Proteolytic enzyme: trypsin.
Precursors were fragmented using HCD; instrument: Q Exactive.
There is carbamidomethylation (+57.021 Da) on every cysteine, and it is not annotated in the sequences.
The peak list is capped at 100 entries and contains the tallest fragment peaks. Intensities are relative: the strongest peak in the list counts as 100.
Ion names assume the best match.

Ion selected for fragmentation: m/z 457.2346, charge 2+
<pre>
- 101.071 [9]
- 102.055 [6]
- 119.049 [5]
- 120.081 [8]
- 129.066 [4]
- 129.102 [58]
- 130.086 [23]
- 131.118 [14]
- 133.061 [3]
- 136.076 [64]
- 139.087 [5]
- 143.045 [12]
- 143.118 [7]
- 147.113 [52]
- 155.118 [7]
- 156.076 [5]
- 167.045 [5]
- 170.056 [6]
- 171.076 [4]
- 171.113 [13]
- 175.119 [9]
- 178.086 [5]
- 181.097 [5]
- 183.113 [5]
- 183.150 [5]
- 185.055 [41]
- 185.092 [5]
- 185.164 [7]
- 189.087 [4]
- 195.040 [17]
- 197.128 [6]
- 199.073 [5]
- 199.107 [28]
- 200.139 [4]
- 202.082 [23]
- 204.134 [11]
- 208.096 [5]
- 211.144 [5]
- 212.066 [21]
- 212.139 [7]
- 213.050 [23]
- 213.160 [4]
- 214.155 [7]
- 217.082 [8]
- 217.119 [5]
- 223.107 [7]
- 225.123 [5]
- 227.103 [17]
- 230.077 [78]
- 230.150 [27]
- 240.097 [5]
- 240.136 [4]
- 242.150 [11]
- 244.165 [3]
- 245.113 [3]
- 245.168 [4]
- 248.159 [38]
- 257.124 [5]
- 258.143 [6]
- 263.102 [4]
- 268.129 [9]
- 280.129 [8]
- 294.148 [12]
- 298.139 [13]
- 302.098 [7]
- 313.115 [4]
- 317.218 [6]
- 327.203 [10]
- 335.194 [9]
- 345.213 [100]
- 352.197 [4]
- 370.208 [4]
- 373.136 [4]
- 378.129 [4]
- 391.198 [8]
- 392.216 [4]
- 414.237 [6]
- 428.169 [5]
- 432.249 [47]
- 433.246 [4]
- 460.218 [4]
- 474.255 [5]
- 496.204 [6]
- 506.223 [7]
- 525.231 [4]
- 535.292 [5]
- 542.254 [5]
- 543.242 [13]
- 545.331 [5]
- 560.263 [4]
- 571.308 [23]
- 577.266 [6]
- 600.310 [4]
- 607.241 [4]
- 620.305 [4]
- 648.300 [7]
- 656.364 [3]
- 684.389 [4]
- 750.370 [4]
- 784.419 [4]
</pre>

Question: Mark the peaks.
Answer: 147.113 y1 +K | 248.159 y2 +T | 345.213 y3 +P | 474.255 y4 +E | 571.308 y5 +P | 684.389 y6 +L | 230.077 b2 +DN | 129.102 y1-H2O | 130.086 y1-NH3 | 230.150 y2-H2O | 327.203 y3-H2O | 212.066 b2-H2O | 213.050 b2-NH3 | 648.300 b6-H2O | 202.082 a2 | 102.055 imm(E)

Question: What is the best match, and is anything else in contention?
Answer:
* DNLPEPTK (prob. 0.99)

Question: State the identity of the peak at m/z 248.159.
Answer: Assignment for m/z 248.159: y2, i.e. the last 2 residues (TK), charge 1+.

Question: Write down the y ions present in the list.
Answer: y1, y2, y3, y4, y5 and y6.

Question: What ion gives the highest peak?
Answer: For m/z 345.213, the assignment is y3: the last 3 residues (PTK), charge 1+.

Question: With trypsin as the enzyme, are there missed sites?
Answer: None present.